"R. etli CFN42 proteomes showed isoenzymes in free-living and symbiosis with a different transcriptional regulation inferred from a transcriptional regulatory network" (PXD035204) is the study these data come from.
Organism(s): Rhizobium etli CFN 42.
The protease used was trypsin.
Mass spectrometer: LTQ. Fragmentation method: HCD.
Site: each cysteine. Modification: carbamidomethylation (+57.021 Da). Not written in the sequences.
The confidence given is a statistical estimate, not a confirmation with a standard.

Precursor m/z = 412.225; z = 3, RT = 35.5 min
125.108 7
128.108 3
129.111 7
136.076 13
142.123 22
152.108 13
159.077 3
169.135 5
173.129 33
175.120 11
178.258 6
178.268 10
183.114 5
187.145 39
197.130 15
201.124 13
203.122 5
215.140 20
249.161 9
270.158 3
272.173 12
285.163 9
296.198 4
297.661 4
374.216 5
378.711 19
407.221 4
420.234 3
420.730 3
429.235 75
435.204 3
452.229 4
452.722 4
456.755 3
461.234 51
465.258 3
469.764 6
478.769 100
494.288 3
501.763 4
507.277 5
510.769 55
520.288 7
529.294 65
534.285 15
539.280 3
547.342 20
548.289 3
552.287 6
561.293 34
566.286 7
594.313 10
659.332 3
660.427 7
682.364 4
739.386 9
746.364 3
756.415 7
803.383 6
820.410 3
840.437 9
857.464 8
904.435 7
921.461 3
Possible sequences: {"LTVTGSTM(+15.99)RPR": "99%"}
Chemical formula: C50H91N17O17S | Calculated monoisotopic mass: 1233.6500 Da | Share of listed intensity explained: 63% | From protein: Probable quinone oxidoreductase protein (RHE_CH01141, Q2KB38) | Protein's organism: Rhizobium etli
Peak annotations:
175.120 y1
187.145 a2
197.130 b2-H2O
215.140 b2
272.173 y2
296.198 b3-H2O
429.235 y8-CH4SO 2+
452.229 y8-H2O 2+
452.722 y8-NH3 2+
461.234 y8 2+
478.769 y9-CH4SO 2+
501.763 y9-H2O 2+
510.769 y9 2+
529.294 y10-CH4SO 2+
552.287 y10-H2O 2+
561.293 y10 2+
659.332 y5-NH3
746.364 y6-NH3
756.415 y7-CH4SO
803.383 y7-NH3
820.410 y7
857.464 y8-CH4SO
904.435 y8-NH3
921.461 y8